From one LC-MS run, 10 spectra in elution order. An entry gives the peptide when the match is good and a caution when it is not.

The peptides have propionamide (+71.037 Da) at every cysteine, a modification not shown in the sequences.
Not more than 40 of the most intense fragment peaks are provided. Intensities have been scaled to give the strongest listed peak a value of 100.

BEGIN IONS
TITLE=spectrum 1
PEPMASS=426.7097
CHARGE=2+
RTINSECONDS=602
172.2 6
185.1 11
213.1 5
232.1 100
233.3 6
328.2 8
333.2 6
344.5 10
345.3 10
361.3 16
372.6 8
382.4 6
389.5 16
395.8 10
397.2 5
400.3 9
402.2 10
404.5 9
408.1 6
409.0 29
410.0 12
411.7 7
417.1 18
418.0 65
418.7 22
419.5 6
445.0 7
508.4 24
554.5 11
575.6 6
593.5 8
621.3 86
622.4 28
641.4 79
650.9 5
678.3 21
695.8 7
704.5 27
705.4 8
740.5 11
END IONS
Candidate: MGRFEGR
Certainty: tentative
Matched peaks: y2 (232.1), y3 (361.3), y4 (508.4), b3 (345.3), b5 (621.3), b6 (678.3), y6-NH3 (704.5), b2-NH3 (172.2), b3-NH3 (328.2), prec-H2O++ (418.0), b5 isotope (622.4), y6-NH3 isotope (705.4)

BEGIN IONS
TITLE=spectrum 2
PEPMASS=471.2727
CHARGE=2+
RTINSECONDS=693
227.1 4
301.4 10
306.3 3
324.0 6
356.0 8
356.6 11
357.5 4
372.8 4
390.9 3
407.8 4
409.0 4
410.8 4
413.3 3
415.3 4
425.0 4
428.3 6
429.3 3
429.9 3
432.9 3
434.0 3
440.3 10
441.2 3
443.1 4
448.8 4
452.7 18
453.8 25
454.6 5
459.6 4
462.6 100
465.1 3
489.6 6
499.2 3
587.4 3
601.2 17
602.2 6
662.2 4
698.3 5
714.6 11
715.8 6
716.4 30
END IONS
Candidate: no confident match

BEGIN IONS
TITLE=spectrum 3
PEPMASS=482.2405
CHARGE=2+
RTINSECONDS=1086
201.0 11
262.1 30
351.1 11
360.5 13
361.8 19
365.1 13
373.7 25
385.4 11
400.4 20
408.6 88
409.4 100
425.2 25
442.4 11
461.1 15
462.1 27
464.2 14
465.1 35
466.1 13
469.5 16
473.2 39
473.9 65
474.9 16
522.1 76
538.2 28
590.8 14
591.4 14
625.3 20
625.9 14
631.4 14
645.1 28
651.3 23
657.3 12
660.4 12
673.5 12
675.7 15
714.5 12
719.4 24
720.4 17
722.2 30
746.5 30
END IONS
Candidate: FPQETVDK
Certainty: leaning
Matched peaks: y2 (262.1), y4 (462.1), y5 (591.4), y6 (719.4), y6++ (360.5), y7++ (408.6), prec-H2O++ (473.2)

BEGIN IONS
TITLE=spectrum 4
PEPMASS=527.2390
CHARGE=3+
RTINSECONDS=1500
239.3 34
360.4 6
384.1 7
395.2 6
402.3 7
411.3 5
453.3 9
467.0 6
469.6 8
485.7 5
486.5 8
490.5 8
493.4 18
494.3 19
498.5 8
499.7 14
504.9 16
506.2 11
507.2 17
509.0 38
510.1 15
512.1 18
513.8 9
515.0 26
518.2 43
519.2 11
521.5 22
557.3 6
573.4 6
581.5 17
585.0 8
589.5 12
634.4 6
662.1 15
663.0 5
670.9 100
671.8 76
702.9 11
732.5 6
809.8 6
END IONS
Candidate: unassigned

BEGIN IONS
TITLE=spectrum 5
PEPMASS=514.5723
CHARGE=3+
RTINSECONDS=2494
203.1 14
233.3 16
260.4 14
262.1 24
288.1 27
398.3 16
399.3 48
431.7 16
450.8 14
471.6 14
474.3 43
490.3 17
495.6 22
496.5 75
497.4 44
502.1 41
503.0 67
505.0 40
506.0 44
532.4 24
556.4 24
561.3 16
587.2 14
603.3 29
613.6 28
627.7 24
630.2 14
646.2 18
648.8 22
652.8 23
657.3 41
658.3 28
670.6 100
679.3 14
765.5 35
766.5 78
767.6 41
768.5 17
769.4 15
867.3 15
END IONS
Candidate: unknown

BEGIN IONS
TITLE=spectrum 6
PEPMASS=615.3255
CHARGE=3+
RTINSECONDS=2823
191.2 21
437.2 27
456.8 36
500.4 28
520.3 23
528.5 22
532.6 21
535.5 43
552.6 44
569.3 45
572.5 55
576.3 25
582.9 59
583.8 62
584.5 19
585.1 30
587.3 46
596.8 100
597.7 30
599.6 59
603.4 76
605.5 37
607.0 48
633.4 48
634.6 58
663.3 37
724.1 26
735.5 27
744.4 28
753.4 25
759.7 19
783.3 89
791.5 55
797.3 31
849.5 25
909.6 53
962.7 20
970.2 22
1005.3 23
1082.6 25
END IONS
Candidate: unassigned

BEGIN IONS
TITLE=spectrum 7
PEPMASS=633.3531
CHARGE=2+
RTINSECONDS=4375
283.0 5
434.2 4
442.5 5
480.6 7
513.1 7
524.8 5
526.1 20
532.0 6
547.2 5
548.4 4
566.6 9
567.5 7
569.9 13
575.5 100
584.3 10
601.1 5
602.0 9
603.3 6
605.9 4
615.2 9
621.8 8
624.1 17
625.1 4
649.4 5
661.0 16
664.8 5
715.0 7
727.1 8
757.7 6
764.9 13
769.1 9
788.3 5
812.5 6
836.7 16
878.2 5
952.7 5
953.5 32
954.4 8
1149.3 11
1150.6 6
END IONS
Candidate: unknown

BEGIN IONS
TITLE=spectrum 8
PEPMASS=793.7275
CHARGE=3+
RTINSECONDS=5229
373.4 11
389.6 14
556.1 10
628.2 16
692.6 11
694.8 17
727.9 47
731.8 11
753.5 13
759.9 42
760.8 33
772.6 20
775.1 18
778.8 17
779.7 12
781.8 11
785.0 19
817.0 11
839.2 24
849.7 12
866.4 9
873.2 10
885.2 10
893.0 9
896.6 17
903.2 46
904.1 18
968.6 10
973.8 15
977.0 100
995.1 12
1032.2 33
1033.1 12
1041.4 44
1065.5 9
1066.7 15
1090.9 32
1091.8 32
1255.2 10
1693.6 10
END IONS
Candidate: none found

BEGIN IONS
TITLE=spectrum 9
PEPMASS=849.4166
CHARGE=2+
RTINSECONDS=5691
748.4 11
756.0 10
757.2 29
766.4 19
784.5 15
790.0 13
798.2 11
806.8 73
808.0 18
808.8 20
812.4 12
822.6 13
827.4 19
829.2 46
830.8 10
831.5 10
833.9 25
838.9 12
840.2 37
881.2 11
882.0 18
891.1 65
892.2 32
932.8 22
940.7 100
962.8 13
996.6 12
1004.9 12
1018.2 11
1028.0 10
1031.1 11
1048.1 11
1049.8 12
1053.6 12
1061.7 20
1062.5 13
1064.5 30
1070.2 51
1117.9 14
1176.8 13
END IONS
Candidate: unknown

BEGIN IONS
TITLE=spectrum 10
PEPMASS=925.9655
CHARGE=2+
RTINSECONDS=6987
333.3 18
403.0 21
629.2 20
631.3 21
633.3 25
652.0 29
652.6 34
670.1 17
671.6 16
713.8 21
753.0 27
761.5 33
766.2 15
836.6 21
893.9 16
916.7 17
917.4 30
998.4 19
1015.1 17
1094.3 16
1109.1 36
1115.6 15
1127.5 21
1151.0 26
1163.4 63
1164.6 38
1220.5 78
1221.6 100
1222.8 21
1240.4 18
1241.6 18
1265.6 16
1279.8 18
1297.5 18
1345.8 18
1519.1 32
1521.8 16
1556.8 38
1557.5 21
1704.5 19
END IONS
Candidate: STVTEIGPMVQDFIGEK
Certainty: leaning
Matched peaks: y3 (333.3), y7 (836.6), y10 (1163.4), y11 (1220.5), b6 (631.3), b7-H2O (670.1), b12-H2O (1240.4), b12-NH3 (1241.6), a11 (1115.6), y10 isotope (1164.6)

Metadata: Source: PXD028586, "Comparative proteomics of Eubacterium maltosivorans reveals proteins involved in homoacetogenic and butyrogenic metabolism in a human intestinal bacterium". Sample source (organism): Eubacterium maltosivorans. Recorded for this sample: material: cells; time: late exponential phase. enzyme=trypsin. The spectra come from LTQ Orbitrap, and fragmentation was by CID. Fragments were measured at unit resolution, so match them within 0.5 m/z.